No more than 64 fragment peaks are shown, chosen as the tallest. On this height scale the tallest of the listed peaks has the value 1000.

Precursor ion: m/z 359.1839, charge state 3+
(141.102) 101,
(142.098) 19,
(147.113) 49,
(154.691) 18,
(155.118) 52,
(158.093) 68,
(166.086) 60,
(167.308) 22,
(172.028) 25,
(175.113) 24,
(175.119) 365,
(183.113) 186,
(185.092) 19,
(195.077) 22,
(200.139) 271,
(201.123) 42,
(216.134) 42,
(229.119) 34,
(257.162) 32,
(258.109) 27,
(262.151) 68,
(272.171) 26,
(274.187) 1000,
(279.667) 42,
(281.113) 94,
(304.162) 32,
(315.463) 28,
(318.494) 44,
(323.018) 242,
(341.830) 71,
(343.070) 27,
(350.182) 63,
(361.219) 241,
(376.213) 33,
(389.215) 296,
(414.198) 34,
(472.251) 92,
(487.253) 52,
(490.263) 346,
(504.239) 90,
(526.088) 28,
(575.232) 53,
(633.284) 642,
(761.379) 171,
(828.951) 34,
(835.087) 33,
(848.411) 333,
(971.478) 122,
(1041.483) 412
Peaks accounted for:
m/z 175.119: y1 +R
m/z 274.187: y2 +V
m/z 389.215: y3 +D
m/z 504.239: y4 +D
m/z 633.284: y5 +E
m/z 761.379: y6 +K
m/z 848.411: y7 +S
m/z 158.093: y1-NH3
m/z 257.162: y2-NH3
m/z 200.139: a2
m/z 183.113: LS-H2O internal
m/z 201.123: LS internal
m/z 216.134: SK internal
Shortlist:
  NLSKEDDVR (0.99)
Modified residues: none
Chemical formula: C43H74N14O18
Calculated mass: 1074.5306 Da
Backbone bonds with an ion: 7 of 8
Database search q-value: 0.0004
Observed mass: 1074.530 Da
Cleavage: one end was not made by the enzyme

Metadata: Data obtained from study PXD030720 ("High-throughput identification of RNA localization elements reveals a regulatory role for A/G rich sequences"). This one is from Mus musculus. Conditions of this sample: material: RNA pull-down eluate from differentiated neuronal cell lysate; extract: desthiobiotinylated RNA affinity purification. The proteins were cleaved with trypsin. The mass spectrometer used for acquisition was Q Exactive HF. Fragments with a clear isotope pattern were recalculated as singly charged ions.